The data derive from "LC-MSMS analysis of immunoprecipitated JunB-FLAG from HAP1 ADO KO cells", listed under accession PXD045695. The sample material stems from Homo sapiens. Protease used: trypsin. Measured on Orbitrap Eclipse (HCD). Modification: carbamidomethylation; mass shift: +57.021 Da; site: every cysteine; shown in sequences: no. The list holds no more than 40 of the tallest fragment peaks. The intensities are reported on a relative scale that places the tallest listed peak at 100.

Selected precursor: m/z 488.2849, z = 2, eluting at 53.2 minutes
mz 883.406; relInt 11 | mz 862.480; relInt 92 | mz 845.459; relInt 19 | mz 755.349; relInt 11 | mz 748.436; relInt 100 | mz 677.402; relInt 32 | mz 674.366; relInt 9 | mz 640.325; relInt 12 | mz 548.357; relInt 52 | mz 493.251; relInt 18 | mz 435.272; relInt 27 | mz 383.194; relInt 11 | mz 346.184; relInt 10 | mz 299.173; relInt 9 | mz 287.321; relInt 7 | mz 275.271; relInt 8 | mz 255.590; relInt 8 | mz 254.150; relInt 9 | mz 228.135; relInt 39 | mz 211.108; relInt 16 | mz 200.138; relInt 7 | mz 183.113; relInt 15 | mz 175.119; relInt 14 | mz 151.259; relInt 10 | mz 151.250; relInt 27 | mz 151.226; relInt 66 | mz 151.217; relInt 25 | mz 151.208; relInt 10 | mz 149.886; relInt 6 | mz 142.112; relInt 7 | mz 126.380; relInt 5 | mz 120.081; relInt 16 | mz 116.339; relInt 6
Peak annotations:
175.119  y1
435.272  y3
548.357  y4
677.402  y5
748.436  y6
862.480  y7
228.135  b2
299.173  b3
845.459  y7-NH3
211.108  b2-NH3
200.138  a2
120.081  imm. F
Ranked matches:
* INAELLFR - 0.99
Mods: none; Intensity explained: 59%; Bonds covered: 6 of 7; Source protein: MORC family CW-type zinc finger protein 3 (MORC3, Q14149); Protein's organism: Homo sapiens; Stretches of unproven order: L6-F7